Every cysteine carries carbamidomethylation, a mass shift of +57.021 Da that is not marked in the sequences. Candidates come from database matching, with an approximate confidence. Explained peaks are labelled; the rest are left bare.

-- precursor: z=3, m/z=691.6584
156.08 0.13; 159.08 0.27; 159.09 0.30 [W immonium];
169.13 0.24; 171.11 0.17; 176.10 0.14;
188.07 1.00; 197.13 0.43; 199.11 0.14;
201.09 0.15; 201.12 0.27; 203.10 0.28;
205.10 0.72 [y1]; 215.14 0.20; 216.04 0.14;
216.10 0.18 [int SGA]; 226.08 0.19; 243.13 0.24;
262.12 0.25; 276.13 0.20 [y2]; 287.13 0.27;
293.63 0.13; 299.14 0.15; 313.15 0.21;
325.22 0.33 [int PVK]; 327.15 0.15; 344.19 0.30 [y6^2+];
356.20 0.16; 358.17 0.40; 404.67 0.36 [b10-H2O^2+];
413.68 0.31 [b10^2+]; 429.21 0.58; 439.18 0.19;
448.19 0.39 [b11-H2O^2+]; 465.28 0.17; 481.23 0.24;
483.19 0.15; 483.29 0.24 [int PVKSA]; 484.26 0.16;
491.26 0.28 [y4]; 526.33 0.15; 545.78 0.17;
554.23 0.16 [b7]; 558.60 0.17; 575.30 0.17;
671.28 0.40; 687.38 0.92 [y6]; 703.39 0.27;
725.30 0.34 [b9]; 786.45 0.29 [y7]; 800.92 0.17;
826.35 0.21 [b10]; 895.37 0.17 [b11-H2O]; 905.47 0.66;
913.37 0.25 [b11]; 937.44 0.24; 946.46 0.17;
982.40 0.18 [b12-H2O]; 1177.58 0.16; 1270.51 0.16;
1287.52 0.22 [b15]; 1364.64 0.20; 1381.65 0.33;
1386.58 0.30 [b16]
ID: HSGASGGGNTSSESAVPVKSAW
Confidence: high, 90%
PTMs: none | Formula: C86H133N27O33 | Theoretical neutral mass: 2071.9559 Da | Backbone bonds with an ion: 9 of 21 | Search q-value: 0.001 | Protein: MIF4G domain-containing protein (ifg-1, A0A486WX07) | Protein positions: 866-887 | Taxon: Caenorhabditis elegans | Neutral mass: 2071.953 Da | Residues whose order the peaks leave open: H1-G7, G8-N9, S12-A15, P17-V18, K19-S20

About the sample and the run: The biological material was derived from Caenorhabditis elegans. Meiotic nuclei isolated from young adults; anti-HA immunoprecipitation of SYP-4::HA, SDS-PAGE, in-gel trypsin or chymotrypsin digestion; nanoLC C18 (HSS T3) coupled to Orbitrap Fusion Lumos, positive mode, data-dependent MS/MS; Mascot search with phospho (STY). Sample details: strain: syp-4::ha(ie29); gfp::cosa-1(meIs8); genotype: HA-tagged SYP-4, GFP-tagged COSA-1; material: meiotic nuclei from germline; time: young adult (48 hours after L1); medium: peptone-enriched nematode growth medium with E. coli OP50; treatment: bait: anti-HA antibody (SYP-4::HA); extract: anti-HA immunoprecipitation, in-gel digestion. Enzyme: chymotrypsin.